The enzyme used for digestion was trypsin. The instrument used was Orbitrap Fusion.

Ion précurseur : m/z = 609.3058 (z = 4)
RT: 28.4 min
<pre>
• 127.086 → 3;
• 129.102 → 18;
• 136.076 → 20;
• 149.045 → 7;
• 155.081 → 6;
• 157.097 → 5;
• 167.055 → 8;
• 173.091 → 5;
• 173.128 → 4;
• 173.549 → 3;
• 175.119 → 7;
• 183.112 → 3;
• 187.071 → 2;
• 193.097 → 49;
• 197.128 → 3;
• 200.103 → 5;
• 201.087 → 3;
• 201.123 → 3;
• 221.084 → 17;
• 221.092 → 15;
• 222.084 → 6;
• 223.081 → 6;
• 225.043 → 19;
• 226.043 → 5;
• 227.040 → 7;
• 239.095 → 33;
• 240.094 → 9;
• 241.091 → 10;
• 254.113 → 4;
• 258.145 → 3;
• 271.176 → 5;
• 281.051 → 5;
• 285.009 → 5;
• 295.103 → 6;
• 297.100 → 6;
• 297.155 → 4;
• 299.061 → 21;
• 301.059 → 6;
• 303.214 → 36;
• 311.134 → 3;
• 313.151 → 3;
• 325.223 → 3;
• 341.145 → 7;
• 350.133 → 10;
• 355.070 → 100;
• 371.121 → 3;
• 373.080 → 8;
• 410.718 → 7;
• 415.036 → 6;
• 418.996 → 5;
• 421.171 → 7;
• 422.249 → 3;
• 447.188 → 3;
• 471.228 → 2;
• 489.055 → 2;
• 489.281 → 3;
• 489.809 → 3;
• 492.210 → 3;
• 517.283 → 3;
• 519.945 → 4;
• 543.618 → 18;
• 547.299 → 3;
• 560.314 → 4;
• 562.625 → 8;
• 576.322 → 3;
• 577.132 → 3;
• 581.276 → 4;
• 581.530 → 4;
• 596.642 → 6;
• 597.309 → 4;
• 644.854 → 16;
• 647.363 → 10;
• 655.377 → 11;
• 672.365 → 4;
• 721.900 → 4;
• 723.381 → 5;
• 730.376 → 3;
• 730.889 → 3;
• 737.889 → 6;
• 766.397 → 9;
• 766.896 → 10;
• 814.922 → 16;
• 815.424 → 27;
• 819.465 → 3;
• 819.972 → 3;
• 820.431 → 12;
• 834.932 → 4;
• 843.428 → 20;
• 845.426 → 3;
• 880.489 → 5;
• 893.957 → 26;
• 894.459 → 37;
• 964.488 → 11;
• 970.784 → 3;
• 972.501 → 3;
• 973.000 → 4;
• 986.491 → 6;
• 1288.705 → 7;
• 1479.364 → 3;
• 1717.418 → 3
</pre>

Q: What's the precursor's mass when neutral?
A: From (m/z − 1.00728) × 4 we get 2433.194 Da.

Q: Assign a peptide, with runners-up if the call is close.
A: GYEAAGVTGPGGEPVKGSPYAADKR - 99%

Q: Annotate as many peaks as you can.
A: 136.076 is immonium Y; 175.119 is y1; 193.097 is a2; 200.103 is int(AAG); 221.092 is b2; 258.145 is int(GVT); 303.214 is y2; 313.151 is int(TGPG); 325.223 is int(PVK); 341.145 is int(PGGE); 350.133 is b3; 410.718 is y7²⁺; 421.171 is b4; 489.281 is y4; 492.210 is b5; 543.618 is y16³⁺; 560.314 is y5; 562.625 is y17³⁺; 644.854 is y12²⁺; 723.381 is y6; 737.889 is y14²⁺; 766.397 is y15²⁺; 766.896 is y15²⁺ isotope; 814.922 is y16²⁺; 815.424 is y16²⁺ isotope; 820.431 is y7; 843.428 is y17²⁺; 893.957 is y18²⁺; 894.459 is y18²⁺ isotope; 964.488 is y9; 1288.705 is y12